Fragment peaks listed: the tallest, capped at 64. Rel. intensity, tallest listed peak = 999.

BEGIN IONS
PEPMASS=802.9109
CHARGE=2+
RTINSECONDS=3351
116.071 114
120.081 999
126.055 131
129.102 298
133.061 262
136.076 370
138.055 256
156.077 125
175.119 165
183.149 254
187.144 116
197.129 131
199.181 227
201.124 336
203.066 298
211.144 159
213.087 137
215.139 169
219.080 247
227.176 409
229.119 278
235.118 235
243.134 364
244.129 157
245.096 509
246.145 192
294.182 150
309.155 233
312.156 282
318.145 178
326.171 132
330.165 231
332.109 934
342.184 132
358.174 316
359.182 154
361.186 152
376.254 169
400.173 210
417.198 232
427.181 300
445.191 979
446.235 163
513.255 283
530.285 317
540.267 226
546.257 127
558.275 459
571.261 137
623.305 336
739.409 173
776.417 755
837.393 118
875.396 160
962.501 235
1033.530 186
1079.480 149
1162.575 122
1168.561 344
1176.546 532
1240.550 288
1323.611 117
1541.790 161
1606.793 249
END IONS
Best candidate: DLTLEAWPSTDKTK
How sure: fairly high
Modified residues: none
Precursor mass error: -1.3 ppm
Cleavages seen: 7 of 13
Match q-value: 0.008
Protein match: Amelogenin, X isoform (AMELX, Q99217)
Precursor neutral mass: 1603.807 Da
Order taken from the database: D1-L2, P8-D11, K12-K14
Fragment ions: [(129.102, "y1-H2O"), (201.124, "a2"), (229.119, "b2"), (312.156, "b3-H2O"), (330.165, "b3"), (376.254, "y3"), (776.417, "y7"), (962.501, "y8"), (1033.530, "y9"), (1162.575, "y10")]

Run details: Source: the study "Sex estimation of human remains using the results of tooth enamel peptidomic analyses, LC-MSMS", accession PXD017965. The sample originates from Homo sapiens. Sample conditions: material: tooth enamel (archaeological remains). Enzyme field: none; sample not digested. MS used: Q Exactive.